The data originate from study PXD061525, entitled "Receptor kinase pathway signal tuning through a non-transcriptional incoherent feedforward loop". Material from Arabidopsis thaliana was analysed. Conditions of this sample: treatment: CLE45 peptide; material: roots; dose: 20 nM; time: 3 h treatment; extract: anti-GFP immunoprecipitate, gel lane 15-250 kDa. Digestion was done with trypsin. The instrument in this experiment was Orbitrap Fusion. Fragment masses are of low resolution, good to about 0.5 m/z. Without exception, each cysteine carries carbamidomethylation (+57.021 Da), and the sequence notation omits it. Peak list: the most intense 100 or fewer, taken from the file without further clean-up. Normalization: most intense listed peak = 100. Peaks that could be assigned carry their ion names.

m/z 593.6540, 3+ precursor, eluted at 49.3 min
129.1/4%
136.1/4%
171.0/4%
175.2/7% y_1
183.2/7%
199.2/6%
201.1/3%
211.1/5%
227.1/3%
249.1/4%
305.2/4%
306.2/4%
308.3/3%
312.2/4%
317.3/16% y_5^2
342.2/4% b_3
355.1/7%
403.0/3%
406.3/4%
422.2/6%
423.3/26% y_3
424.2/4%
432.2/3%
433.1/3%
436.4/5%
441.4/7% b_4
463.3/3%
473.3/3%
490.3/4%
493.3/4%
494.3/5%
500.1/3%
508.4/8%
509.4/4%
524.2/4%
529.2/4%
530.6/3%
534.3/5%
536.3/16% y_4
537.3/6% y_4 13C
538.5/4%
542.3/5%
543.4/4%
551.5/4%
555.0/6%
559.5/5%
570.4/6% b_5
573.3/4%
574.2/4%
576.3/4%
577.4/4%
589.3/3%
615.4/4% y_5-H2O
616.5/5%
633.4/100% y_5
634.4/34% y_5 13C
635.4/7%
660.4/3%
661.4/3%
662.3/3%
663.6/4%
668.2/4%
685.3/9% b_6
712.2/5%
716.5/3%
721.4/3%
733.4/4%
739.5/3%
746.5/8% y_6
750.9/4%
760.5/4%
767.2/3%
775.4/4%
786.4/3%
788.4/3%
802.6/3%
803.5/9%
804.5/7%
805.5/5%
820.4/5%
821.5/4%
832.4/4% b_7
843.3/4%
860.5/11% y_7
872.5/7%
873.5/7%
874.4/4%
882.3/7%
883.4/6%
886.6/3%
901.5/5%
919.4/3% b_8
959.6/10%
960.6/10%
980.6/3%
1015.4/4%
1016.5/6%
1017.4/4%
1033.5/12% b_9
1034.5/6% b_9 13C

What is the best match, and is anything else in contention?
1. VNKVEDFSNLPLTFR [very high]

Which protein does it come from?
Radical SAM superfamily protein (At2g39670, F4IVY6), residues 101 to 115.

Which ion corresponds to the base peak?
The signal at m/z 633.4 corresponds to y_5, namely the last 5 residues (PLTFR), charge 1+.

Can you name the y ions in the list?
y1, y3, y4, y5, y6 and y7.

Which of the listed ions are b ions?
b3, b4, b5, b6, b7, b8 and b9.